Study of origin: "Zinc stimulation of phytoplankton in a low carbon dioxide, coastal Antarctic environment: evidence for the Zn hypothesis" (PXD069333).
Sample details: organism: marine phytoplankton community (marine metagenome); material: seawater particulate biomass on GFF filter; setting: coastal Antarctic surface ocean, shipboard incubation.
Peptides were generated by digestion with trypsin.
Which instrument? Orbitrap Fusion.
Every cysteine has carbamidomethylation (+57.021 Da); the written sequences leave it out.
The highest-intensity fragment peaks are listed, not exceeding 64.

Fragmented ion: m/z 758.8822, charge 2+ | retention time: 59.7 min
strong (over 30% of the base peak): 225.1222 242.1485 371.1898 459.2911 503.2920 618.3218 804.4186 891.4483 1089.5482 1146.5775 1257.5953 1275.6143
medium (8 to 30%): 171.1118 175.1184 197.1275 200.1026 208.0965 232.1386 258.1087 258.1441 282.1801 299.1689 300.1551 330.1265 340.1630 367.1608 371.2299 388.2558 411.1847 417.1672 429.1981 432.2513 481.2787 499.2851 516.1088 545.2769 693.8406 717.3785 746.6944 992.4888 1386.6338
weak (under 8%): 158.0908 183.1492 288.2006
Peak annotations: 175.12 is y1 +R, 232.14 is y2 +G, 432.25 is y4 +TV, 503.29 is y5 +A, 618.32 is y6 +D, 717.38 is y7 +V, 804.42 is y8 +S, 891.45 is y9 +S, 992.49 is y10 +T, 1089.55 is y11 +P, 545.28 is y11++, 1146.58 is y12 +G, 1275.61 is y13 +E, 242.15 is b2 +LQ, 371.19 is b3 +E, 158.09 is y1-NH3, 1257.60 is y13-H2O, 1386.63 is y14-NH3, 225.12 is b2-NH3, 411.18 is b4-NH3, 258.11 is int(QE), 258.14 is int(TVG)
Plausible peptides:
1. LQEGPTSSVDATVGR (99%)
Modifications: none
Calculated monoisotopic mass: 1515.7529 Da
Measured neutral mass: 1515.750 Da
Order taken from the database: L1-Q2, T12-V13